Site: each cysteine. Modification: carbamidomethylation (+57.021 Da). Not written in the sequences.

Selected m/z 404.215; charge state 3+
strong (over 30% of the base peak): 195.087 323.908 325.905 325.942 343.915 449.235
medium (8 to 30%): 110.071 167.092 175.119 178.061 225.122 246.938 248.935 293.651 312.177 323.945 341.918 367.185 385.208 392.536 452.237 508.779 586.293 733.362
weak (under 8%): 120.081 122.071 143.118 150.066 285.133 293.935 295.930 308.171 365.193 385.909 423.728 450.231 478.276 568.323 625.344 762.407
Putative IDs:
1. GHLGIFHHHR	99%
Modified residues: none
Formula: C55H79N21O11
Monoisotopic mass: 1209.6268 Da
Cleavages seen: 9 of 9
Neutral mass: 1209.623 Da
Order taken from the database: none
Peak annotations: 110.071 -> imm(H), 120.081 -> imm(F), 167.092 -> a2, 175.119 -> y1, 195.087 -> b2, 225.122 -> y3(2+), 285.133 -> internal FH, 293.651 -> y4(2+), 308.171 -> b3, 312.177 -> y2, 365.193 -> b4, 367.185 -> y5(2+), 385.208 -> y9(3+), 423.728 -> y6(2+), 449.235 -> y3, 450.231 -> b8(2+), 452.237 -> y7(2+), 478.276 -> b5, 508.779 -> y8(2+), 586.293 -> y4, 625.344 -> b6, 733.362 -> y5, 762.407 -> b7

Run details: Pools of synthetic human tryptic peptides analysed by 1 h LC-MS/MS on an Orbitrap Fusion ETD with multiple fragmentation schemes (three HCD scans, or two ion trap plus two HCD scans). Conditions of this sample: run type: standard. The technique used to fragment the peptides was HCD. The sample consists of synthetic peptides.